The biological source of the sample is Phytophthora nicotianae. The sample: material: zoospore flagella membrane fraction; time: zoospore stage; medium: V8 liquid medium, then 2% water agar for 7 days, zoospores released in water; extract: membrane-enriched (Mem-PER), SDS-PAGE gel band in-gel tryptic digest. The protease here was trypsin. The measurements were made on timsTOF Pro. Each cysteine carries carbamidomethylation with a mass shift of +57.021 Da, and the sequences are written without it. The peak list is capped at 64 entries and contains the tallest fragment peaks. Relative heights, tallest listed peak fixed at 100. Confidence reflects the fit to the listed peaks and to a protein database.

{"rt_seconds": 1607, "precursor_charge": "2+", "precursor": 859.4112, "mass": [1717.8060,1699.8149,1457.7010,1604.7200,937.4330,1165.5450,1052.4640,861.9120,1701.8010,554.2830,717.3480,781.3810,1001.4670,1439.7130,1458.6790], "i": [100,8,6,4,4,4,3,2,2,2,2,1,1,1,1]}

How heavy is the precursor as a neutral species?
Take the m/z, subtract 1.00728, multiply what remains by 2, and you get 1716.808 Da.

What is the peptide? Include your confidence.
  IFYELDGYYQNHR	high, 99%

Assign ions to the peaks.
{"precursor": 1717.81, "y12": 1604.72, "y7": 937.43, "y9": 1165.55, "y8": 1052.46, "y4": 554.28, "y5": 717.35, "b6": 781.38, "b8": 1001.47}

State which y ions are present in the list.
y4, y5, y7, y8, y9 and y12.

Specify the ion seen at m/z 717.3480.
Ion y5 is the peak at m/z 717.3480: the last 5 residues (YQNHR), charge 1+.